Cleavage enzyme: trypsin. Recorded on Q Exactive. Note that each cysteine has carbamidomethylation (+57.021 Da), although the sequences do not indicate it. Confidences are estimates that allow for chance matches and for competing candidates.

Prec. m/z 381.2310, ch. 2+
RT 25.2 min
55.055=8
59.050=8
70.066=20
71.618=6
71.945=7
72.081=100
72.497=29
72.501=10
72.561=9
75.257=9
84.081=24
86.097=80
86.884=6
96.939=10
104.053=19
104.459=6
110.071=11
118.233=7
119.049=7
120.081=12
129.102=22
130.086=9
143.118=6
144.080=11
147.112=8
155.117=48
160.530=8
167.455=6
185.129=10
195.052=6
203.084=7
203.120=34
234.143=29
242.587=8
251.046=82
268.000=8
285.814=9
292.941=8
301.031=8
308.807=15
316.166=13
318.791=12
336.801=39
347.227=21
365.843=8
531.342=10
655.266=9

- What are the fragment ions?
  y1: 147.112
y2: 234.143
y3: 347.227
y5: 531.342
y1-H2O: 129.102
y1-NH3: 130.086
a2: 203.120
int(MAI): 316.166
immonium V: 72.081
immonium K-NH3: 84.081
immonium L/I: 86.097
immonium M: 104.053

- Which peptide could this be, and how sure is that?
  VMAIISK (highly likely, 95%)

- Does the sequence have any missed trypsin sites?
  Missed sites: 0.

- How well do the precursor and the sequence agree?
  The mass error is -5.6 ppm, as the calculated m/z is 381.2331.